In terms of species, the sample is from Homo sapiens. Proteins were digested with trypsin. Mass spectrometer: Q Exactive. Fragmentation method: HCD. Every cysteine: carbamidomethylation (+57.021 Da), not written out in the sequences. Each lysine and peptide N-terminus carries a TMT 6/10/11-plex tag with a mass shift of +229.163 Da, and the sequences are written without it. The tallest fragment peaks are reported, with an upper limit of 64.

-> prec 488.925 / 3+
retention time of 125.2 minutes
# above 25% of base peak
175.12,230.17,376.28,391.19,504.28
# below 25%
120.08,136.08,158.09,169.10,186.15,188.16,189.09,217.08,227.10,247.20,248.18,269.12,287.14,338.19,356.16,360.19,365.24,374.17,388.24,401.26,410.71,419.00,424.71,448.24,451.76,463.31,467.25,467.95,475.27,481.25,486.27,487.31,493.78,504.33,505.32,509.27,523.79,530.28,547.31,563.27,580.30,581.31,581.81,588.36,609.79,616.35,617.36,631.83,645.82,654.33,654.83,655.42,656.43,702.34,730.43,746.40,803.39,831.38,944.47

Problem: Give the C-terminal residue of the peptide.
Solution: That is arginine (R).

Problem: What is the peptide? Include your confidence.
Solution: W[Dioxidation]DRELISER
Reliability: very likely, 90%
Runners-up: none

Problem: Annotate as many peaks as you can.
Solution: 230.17 -> cleaved tag, 175.12 -> y1, 504.28 -> y4, 391.19 -> y3, 617.36 -> y5, 158.09 -> y1-NH3, 451.76 -> y7++, 746.40 -> y6, 831.38 -> b4-NH3, 481.25 -> b5++, 563.27 -> b2, 424.71 -> b4++, 702.34 -> b3-NH3, 374.17 -> y3-NH3, 360.19 -> b3++, 645.82 -> b8++, 448.24 -> b1, 581.81 -> b7++ M+1, 581.31 -> b7++, 509.27 -> y8++, 944.47 -> b5-NH3, 486.27 -> y4-H2O, 287.14 -> y2-NH3

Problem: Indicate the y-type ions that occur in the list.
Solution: y1, y3, y4, y5, y6, y7 and y8.

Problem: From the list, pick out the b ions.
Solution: b1, b2, b3, b4, b5, b7 and b8.

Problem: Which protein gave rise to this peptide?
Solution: Hemopexin (HPX, P02790), residues 81 to 89.

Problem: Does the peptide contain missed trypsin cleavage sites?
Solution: The chain stayed uncut after R3, which makes 1.